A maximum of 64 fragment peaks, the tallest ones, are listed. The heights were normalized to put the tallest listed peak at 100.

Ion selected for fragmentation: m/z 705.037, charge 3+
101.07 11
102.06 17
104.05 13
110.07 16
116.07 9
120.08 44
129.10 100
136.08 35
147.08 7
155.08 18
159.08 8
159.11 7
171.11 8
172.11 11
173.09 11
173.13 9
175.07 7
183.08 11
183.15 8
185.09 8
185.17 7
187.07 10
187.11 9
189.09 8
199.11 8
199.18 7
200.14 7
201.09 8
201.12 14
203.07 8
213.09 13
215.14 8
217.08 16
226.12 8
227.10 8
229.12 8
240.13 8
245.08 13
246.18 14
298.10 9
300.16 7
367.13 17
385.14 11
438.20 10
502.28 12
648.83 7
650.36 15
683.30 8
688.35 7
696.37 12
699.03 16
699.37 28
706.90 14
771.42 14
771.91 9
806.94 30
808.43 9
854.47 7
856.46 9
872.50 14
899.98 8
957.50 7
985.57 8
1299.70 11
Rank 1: QADSVAELGEQIDNLQRVK
Confidence: very strong, 99%
Modified residues: none
Elemental formula: C88H149N27O33
Monoisotopic mass: 2112.0811 Da
Share of listed intensity explained: 45%
Bonds covered: 10 of 18
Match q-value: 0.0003
Neutral mass: 2112.089 Da
Annotated peaks:
101.07,a1
102.06,immonium E
129.10,y1-H2O
172.11,a2
183.08,b2-NH3
246.18,y2
298.10,b3-NH3
300.16,internal VAE
385.14,b4-NH3
650.36,y11++
683.30,b7-H2O
699.03,p-H2O+++
699.37,p-NH3+++
706.90,y12++
771.42,y13++
806.94,y14++
856.46,y15++
872.50,y7
899.98,y16++
957.50,y17++
985.57,y8
1299.70,y11

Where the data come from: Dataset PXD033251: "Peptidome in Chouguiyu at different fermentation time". organism=Siniperca chuatsi. Experimental condition: material: fermented fish (Chouguiyu); treatment: spontaneous fermentation; time: 8 days fermentation; extract: peptide extract (0.01 M HCl, ethanol deproteinised). No protease was added before measurement. MS instrument: Q Exactive HF | fragmentation: HCD.